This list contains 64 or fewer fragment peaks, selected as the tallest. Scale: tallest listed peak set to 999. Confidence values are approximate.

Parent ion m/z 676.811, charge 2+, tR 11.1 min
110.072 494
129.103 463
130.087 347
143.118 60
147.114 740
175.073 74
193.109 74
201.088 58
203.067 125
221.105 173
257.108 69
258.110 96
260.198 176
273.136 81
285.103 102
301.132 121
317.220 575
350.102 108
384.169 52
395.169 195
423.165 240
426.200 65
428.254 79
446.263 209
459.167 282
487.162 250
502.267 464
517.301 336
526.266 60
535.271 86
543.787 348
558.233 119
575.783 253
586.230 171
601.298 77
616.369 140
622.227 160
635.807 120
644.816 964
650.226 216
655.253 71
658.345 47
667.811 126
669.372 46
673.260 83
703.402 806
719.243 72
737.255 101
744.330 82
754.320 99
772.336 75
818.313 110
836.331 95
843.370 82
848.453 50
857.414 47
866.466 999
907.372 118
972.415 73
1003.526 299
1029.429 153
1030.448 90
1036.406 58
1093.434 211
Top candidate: SDM(+15.99)HYSVAEGLK, almost certain, 99%
Formula: C57H89N15O21S
Calculated monoisotopic mass: 1351.6078 Da
Backbone bonds with an ion: 10 of 11
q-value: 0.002
Source protein: B-cell lymphoma 6 protein (BCL6, P41182)
Residues: 271-282
Neutral mass: 1351.607 Da
Order not fixed by the main ion series: S1-D2
Annotated peaks: 866.466 = y8, 644.816 = parent-CH4SO++, 703.402 = y7, 147.114 = y1, 317.220 = y3, 110.072 = imm H, 502.267 = y9++, 129.103 = y1-H2O, 543.787 = y10-CH4SO++, 130.087 = y1-NH3, 517.301 = y5, 1003.526 = y9, 459.167 = a4, 575.783 = y10++, 487.162 = b4, 423.165 = b4-CH4SO, 650.226 = b5, 1093.434 = b10, 446.263 = y4, 260.198 = y2, 586.230 = b5-CH4SO, 1029.429 = b10-CH4SO, 616.369 = y6, 667.811 = parent-H2O++, 203.067 = b2, 301.132 = internal HY, 907.372 = b8, 818.313 = b7-H2O, 350.102 = b3, 285.103 = internal M(+15.99)H, 737.255 = b6, 258.110 = internal AEG, 836.331 = b7, 673.260 = b6-CH4SO, 843.370 = b8-CH4SO, 273.136 = internal HY-CO, 428.254 = y4-H2O, 175.073 = a2, 972.415 = b9-CH4SO, 719.243 = b6-H2O, 257.108 = internal M(+15.99)H-CO, 201.088 = internal AE, 1036.406 = b9, 848.453 = y8-H2O

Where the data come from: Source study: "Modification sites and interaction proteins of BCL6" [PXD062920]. The sample was obtained from Homo sapiens. BCL6 immunoprecipitation, gel band excision, in-gel trypsin digestion; LC-MS/MS on Orbitrap Fusion Lumos. Conditions of this sample: material: BCL6 immunocomplex gel band; extract: BCL6 immunoprecipitation, in-gel trypsin digest; treatment: bait: BCL6. Digestion: trypsin. For these measurements the instrument was Orbitrap Fusion Lumos and fragmentation was done by HCD.